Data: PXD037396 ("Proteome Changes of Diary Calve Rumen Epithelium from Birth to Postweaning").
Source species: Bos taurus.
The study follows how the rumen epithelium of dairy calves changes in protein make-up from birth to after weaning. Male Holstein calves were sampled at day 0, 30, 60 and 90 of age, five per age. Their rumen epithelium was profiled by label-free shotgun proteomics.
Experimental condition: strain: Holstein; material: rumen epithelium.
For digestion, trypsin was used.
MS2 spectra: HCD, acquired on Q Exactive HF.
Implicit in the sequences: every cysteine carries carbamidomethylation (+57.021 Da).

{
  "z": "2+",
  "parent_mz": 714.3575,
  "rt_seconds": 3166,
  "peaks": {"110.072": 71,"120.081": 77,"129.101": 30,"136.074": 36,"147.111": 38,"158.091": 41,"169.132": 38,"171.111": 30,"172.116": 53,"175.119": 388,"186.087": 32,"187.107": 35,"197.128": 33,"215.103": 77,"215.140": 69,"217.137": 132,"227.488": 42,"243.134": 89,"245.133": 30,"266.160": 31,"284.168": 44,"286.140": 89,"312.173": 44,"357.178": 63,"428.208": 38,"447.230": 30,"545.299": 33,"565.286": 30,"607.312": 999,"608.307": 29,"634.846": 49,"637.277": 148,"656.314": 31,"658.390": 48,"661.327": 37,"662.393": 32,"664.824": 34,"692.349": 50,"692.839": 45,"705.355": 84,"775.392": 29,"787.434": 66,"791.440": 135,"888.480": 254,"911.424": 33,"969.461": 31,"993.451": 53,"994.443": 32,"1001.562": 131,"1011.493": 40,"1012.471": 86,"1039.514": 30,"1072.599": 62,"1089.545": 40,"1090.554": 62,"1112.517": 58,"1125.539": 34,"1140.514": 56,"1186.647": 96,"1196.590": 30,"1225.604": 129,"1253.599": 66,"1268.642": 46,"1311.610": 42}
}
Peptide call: VDALTDEINFLR plus a sodium ion in place of a proton (+21.982 Da), site not determined
Match probability: 90%
Neutral mass: 1426.700 Da
Fragment assignments:
  607.312 y10++
  175.119 y1
  637.277 b6
  791.440 y6
  1225.604 a11
  243.134 internal EI
  286.140 b3
  1012.471 y8-NH3
  705.355 parent-H2O++
  215.103 b2
  120.081 imm. F
  215.140 internal LT
  1253.599 b11
  357.178 internal EIN
  1112.517 a10
  1140.514 b10
  993.451 b9
  1311.610 y11-NH3
  158.091 y1-NH3
  1011.493 y8-H2O
  187.107 a2
  1125.539 y9-NH3
  664.824 y11++
  197.128 internal LT-H2O
  911.424 y7-NH3
  662.393 y5
  656.314 y11-NH3++
  1196.590 y10-NH3